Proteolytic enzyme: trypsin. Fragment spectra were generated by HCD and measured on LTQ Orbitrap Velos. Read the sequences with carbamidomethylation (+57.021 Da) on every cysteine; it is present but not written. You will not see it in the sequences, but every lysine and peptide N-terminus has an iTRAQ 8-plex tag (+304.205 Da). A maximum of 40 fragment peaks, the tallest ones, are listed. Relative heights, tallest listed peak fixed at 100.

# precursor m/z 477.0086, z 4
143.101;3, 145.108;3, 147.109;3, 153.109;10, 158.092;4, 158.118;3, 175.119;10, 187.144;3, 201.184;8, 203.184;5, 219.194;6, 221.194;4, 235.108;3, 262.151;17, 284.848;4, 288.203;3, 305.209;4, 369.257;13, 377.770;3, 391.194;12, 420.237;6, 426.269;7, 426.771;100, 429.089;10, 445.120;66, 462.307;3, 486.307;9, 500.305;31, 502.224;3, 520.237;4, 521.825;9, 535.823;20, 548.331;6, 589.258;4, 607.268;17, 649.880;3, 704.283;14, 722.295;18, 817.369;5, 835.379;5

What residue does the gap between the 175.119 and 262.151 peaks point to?
That is a gap of 87.032, so it matches serine (S) (residue mass 87.032).

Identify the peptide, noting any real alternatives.
KDFALDSEESR (confidence 99%)

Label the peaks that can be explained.
- b2²⁺, 426.77
- b3²⁺, 500.31
- b4²⁺, 535.82
- y6, 722.30
- y5, 607.27
- y2, 262.15
- y6-H2O, 704.28
- b1²⁺, 369.26
- y3, 391.19
- y1, 175.12
- y7, 835.38
- y7-H2O, 817.37
- y4, 520.24
- intact tag, 305.21
- y1-NH3, 158.09
- y5-H2O, 589.26
- b6²⁺, 649.88
- y4-H2O, 502.22